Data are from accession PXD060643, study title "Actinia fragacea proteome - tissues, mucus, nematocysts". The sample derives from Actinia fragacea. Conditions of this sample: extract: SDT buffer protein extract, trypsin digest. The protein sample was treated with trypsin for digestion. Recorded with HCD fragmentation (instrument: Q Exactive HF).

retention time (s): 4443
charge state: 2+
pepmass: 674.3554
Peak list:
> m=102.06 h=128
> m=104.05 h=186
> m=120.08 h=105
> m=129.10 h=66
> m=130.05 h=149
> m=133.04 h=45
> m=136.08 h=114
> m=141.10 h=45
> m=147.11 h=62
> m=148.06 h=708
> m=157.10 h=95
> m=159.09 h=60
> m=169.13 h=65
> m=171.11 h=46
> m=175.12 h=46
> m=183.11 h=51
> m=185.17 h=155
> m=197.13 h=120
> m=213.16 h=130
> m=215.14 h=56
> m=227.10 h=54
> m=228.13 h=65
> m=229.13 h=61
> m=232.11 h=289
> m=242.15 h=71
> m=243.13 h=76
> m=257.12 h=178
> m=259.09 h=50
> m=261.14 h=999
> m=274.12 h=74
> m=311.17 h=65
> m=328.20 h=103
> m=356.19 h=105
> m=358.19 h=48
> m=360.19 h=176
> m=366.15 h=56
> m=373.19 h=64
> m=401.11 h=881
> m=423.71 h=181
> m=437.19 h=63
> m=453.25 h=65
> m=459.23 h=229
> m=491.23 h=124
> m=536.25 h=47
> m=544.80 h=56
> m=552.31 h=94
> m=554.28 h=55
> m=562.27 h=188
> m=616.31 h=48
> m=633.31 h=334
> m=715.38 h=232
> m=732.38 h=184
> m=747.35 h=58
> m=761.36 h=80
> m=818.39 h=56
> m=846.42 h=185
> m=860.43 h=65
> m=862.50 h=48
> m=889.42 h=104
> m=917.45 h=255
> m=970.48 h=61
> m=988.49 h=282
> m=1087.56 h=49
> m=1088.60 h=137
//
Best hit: VGAGAPVYMAAVLE (near certain)
Modified residues: none | Molecular formula: C61H98N14O18S | Calculated mass: 1346.6904 Da | Precursor error: +4.3 ppm | Explained intensity: 64% | Bonds covered: 11 of 13 | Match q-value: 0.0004 | Observed mass: 1346.696 Da | Order not shown by the fragments: V1-G2, G4-A5
What each peak is: y1 at 148.06; y2 at 261.14; b2 at 157.10; b3 at 228.13; b5 at 356.19; b6 at 453.25; b7 at 552.31; b8 at 715.38; b9 at 846.42; b10 at 917.45; b11 at 988.49; b12 at 1087.56; y1-H2O at 130.05; y2-H2O at 243.13; b11-H2O at 970.48; a2 at 129.10; a5 at 328.20; internal-PV-CO at 169.13; internal-AV at 171.11; internal-VL-CO at 185.17; internal-PV at 197.13; internal-VL at 213.16; internal-AAV at 242.15; internal-GAGA at 257.12; internal-MAA at 274.12; internal-PVY at 360.19; internal-YMA at 366.15; internal-MAAV at 373.19; internal-YMAA at 437.19; internal-PVYM at 491.23; internal-PVYMA at 562.27; internal-PVYMAA at 633.31; imm. E at 102.06; imm. M at 104.05; imm. Y at 136.08